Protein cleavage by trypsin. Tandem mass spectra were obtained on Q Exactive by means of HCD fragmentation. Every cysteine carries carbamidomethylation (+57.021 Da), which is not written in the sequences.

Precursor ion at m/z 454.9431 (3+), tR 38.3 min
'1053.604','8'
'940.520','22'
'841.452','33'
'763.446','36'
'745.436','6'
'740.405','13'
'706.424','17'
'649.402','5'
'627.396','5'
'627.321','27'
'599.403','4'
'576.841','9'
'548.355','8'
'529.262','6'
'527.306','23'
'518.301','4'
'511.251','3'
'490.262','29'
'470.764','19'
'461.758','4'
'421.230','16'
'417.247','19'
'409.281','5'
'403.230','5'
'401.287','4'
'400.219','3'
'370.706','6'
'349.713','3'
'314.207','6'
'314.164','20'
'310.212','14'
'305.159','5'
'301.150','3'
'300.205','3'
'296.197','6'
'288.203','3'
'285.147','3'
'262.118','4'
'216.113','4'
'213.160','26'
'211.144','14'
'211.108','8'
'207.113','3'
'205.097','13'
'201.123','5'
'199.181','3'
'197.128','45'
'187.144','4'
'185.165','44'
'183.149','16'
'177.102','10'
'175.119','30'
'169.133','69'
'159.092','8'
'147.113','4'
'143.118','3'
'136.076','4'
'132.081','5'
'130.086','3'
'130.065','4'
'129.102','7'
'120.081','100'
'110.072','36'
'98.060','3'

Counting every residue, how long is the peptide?
Number of residues: 12.

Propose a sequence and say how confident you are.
{"LPVIVTLHSLDR": "almost certain, 99%"}

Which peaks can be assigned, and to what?
110.07,imm H
175.12,y1
183.15,a2
211.14,b2
296.20,int IVT-H2O
305.16,y5-H2O++
310.21,b3
314.16,y5++
314.21,int IVT
370.71,y6++
403.23,y3
409.28,int PVIV
417.25,y11+++
421.23,y7++
461.76,y8-H2O++
470.76,y8++
490.26,y4
518.30,y9-H2O++
527.31,y9++
576.84,y10++
627.32,y5
740.41,y6
841.45,y7
940.52,y8
1053.60,y9
Likely also present: FGGTFLLR, charge 2, m/z 455.76; its peaks: b2 205.10, b3 262.12, y2 288.20, y3 401.29, y4 548.36, y5 649.40, y6 706.42, y7 763.45